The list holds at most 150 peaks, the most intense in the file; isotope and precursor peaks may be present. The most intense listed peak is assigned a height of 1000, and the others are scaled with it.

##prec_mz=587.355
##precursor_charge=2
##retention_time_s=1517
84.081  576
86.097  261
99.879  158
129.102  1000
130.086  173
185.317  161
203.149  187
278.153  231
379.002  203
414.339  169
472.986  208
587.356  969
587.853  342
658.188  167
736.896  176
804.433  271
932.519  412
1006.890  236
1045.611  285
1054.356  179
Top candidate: KLKGTPASIMK
Certainty: highly likely
PTMs: none | Formula: C52H96N14O14S | Calculated monoisotopic mass: 1172.6951 Da | Bond coverage: 4 of 10 | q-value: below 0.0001 | From protein: NAD-disulfide oxidoreductase (BATR1942_13880, A0ABM5M0M1) | Order not shown by the fragments: G4-I9, M10-K11
Ion assignments: 84.081 imm K-NH3, 86.097 imm L/I, 129.102 y1-H2O, 130.086 y1-NH3, 278.153 y2, 587.356 p++, 587.853 p++ iso1, 804.433 y8, 932.519 y9, 1045.611 y10

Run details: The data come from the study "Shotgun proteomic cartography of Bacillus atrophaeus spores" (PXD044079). The biological source of the sample is Bacillus atrophaeus ATCC 9372. Recorded for this sample: strain: ATCC 9372; material: spores; extract: SDS-PAGE single band, trypsin digest. Digestion of the proteins employed trypsin. Source instrument: Q Exactive HF.